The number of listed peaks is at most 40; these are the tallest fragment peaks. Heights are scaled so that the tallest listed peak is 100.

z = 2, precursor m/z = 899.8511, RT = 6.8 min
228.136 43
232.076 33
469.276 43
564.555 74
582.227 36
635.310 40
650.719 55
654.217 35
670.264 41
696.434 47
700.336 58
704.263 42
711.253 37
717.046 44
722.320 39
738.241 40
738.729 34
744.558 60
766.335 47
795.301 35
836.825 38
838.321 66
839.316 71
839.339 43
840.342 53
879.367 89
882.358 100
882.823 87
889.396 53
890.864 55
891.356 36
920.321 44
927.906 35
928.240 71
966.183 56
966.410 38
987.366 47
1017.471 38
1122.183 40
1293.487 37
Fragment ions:
ion	m/z
y6	635.310
y8 +DE	879.367
y9 +S	966.410
b2 +QV	228.136
b6	704.263
b8 +ES	920.321
b14-NH3(2+)	795.301
b15-H2O(2+)	838.321
precursor-H2O(2+)	890.864
precursor-NH3(2+)	891.356
Candidates, best first:
  QVMDDDESDEKEANSS 90%
Intensity explained: 25% | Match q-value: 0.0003 | From protein: NFU1 iron-sulfur cluster scaffold homolog, mitochondrial (Nfu1, Q9QZ23) | Position in protein: 240-255 | Species: Mus musculus | Neutral mass: 1797.688 Da | Residues whose order the peaks leave open: Q1-V2, M3-D6, D9-E10, K11-S16

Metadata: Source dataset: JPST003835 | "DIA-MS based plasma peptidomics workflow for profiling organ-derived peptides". Sample: Mus musculus. Recorded for this sample: material: liver; extract: endogenous peptide extract. The analysis was done without digesting the sample with a protease. Instrument for these spectra: timsTOF HT.